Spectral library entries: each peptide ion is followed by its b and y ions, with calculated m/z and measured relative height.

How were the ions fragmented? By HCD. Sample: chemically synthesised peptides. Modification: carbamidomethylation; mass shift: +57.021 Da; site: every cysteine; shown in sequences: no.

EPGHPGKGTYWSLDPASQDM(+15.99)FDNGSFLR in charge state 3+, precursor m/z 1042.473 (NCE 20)
800.857 / 100% "y14 2+"
763.357 / 46% "b14 2+"
1217.526 / 28% "y10"
1600.706 / 28% "y14"
955.463 / 23% "y8"
1525.707 / 19% "b14"
421.183 / 16% "b4"
858.370 / 15% "y15 2+"
175.119 / 15% "y1"
1102.499 / 12% "y9"
693.368 / 12% "y6"
1012.461 / 12% "b19 2+"
1432.616 / 11% "y12"
847.402 / 11% "b16 2+"
1353.119 / 10% "y24 2+"
579.325 / 10% "y5"
1345.584 / 9% "y11"
705.844 / 9% "b13 2+"
890.918 / 8% "b17 2+"
288.203 / 8% "y2"
808.395 / 7% "y7"
435.271 / 7% "y3"
1024.485 / 6% "b10"
954.947 / 6% "b18 2+"
1051.468 / 6% "y18 2+"
716.812 / 5% "y12 2+"
1297.596 / 5% "b12"
1410.680 / 5% "b13"
958.428 / 4% "y17 2+"

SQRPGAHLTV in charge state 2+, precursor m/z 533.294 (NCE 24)
474.754 / 100% "b9 2+"
424.230 / 100% "b8 2+"
367.688 / 48% "b7 2+"
734.369 / 26% "b7"
847.453 / 18% "b8"
219.134 / 16% "y2"
694.388 / 11% "y7"
372.199 / 11% "b3"
597.310 / 9% "b6"
332.218 / 7% "y3"
469.277 / 7% "y4"
850.489 / 3% "y8"
216.098 / 2% "b2"

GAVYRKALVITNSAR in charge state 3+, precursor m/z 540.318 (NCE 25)
548.279 / 100% "y5"
661.363 / 74% "y6"
479.795 / 39% "b9 2+"
536.337 / 37% "b10 2+"
447.231 / 35% "y4"
760.431 / 26% "y7"
430.261 / 23% "b8 2+"
696.410 / 22% "y12 2+"
536.827 / 19% "y10 2+"
746.431 / 16% "b7"
745.944 / 15% "y13 2+"
333.188 / 14% "y3"
228.134 / 13% "b3"
373.719 / 13% "b7 2+"
586.861 / 9% "b11 2+"
859.515 / 8% "b8"
331.185 / 7% "y6 2+"
873.515 / 6% "y8"
675.394 / 6% "b6"
958.583 / 6% "b9"
175.119 / 6% "y1"
129.066 / 6% "b2"
643.883 / 5% "b12 2+"
614.878 / 4% "y11 2+"
380.719 / 3% "y7 2+"
274.643 / 3% "y5 2+"
547.299 / 3% "b5"
246.156 / 2% "y2"
391.198 / 2% "b4"
1071.667 / 2% "b10"
944.552 / 2% "y9"
687.399 / 1% "b13 2+"
437.261 / 1% "y8 2+"
1072.647 / 1% "y10"

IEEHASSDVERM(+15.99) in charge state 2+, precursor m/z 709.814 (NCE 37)
910.393 / 100% "y8"
839.356 / 87% "y7"
243.134 / 56% "b2"
524.230 / 51% "y9 2+"
509.235 / 43% "b4"
550.265 / 32% "y4"
580.273 / 29% "b5"
752.324 / 23% "y6"
869.364 / 22% "b8"
166.053 / 15% "y1"
588.751 / 14% "y10 2+"
1047.452 / 13% "y9"
322.154 / 13% "y2"
667.305 / 10% "b6"
665.292 / 10% "y5"
653.272 / 9% "y11 2+"
1097.475 / 8% "b10"
372.177 / 8% "b3"
451.197 / 7% "y3"
968.432 / 7% "b9"
1176.495 / 5% "y10"
627.291 / 4% "b11 2+"
754.337 / 3% "b7"

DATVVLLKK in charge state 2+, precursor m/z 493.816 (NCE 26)
600.444 / 100% "y5"
400.784 / 91% "y7 2+"
800.560 / 61% "y7"
699.513 / 60% "y6"
187.071 / 59% "b2"
288.119 / 48% "b3"
147.113 / 43% "y1"
436.302 / 35% "y8 2+"
501.376 / 32% "y4"
275.208 / 22% "y2"
486.256 / 21% "b5"
387.187 / 20% "b4"
388.292 / 19% "y3"
599.340 / 17% "b6"
350.260 / 4% "y6 2+"

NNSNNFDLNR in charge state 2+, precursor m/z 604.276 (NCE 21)
979.459 / 100% "y8"
229.093 / 88% "b2"
517.273 / 49% "y4"
892.427 / 48% "y7"
664.341 / 41% "y5"
778.384 / 31% "y6"
289.162 / 29% "y2"
547.255 / 25% "y9 2+"
402.246 / 22% "y3"
316.125 / 18% "b3"
175.119 / 12% "y1"
544.211 / 10% "b5"
490.233 / 10% "y8 2+"
691.279 / 8% "b6"
430.168 / 7% "b4"
806.306 / 5% "b7"
919.390 / 3% "b8"
446.717 / 2% "y7 2+"

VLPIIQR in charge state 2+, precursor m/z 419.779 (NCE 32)
626.398 / 100% "y5"
416.262 / 59% "y3"
313.703 / 53% "y5 2+"
529.346 / 36% "y4"
175.119 / 11% "y1"
213.160 / 10% "b2"
303.178 / 7% "y2"
739.482 / 1% "y6"
370.245 / 1% "y6 2+"
265.176 / 1% "y4 2+"

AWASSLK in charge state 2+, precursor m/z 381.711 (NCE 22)
505.298 / 100% "y5"
258.124 / 32% "b2"
691.377 / 11% "y6"
434.261 / 10% "y4"
346.192 / 9% "y6 2+"
147.113 / 2% "y1"
347.229 / 2% "y3"
329.161 / 2% "b3"
260.197 / 2% "y2"

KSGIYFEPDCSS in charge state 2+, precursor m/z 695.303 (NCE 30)
825.414 / 100% "b7"
565.192 / 90% "y5"
193.082 / 37% "y2"
1037.494 / 34% "b9"
696.372 / 33% "b6"
386.240 / 28% "b4"
353.113 / 27% "y3"
549.303 / 26% "b5"
1197.525 / 14% "b10"
106.050 / 9% "y1"
694.235 / 7% "y6"
468.139 / 5% "y4"
216.134 / 5% "b2"
599.266 / 2% "b10 2+"
922.467 / 2% "b8"
273.156 / 2% "b3"
413.211 / 2% "b7 2+"
519.251 / 2% "b9 2+"
1284.557 / 2% "b11"
841.303 / 1% "y7"
642.782 / 1% "b11 2+"
1004.367 / 1% "y8"
461.737 / 1% "b8 2+"

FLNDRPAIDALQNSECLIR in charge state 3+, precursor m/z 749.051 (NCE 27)
891.435 / 100% "y7"
1113.569 / 67% "b10"
557.288 / 63% "b10 2+"
1019.494 / 62% "y8"
777.392 / 49% "y6"
1226.653 / 42% "b11"
521.769 / 41% "b9 2+"
1042.532 / 26% "b9"
175.119 / 25% "y1"
690.360 / 25% "y5"
992.997 / 24% "y17 2+"
561.318 / 23% "y4"
778.397 / 22% "b14 2+"
261.160 / 17% "b2"
927.505 / 16% "b8"
288.203 / 13% "y2"
613.830 / 13% "b11 2+"
510.251 / 10% "y8 2+"
814.421 / 9% "b7"
401.287 / 9% "y3"
646.331 / 8% "b5"
1132.578 / 8% "y9"
743.383 / 8% "b6"
677.859 / 7% "b12 2+"
1354.711 / 6% "b12"
734.881 / 5% "b13 2+"
566.793 / 4% "y9 2+"
464.256 / 4% "b8 2+"
1203.615 / 3% "y10"
446.221 / 3% "y7 2+"
375.203 / 3% "b3"
1318.642 / 2% "y11"
1049.539 / 2% "y18 2+"
407.714 / 2% "b7 2+"
389.200 / 2% "y6 2+"
878.462 / 2% "y15 2+"
935.976 / 2% "y16 2+"
842.918 / 2% "b15 2+"
800.412 / 2% "y14 2+"
1468.754 / 1% "b13"
922.933 / 1% "b16 2+"
490.230 / 1% "b4"

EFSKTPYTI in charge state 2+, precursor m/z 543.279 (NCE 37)
132.102 / 100% "y1"
233.150 / 97% "y2"
493.266 / 40% "y4"
593.293 / 17% "b5"
594.313 / 14% "y5"
809.440 / 10% "y7"
396.213 / 9% "y3"
478.758 / 8% "y8 2+"
277.118 / 8% "b2"
492.245 / 6% "b4"
690.346 / 6% "b6"
722.408 / 4% "y6"
853.409 / 3% "b7"
364.150 / 2% "b3"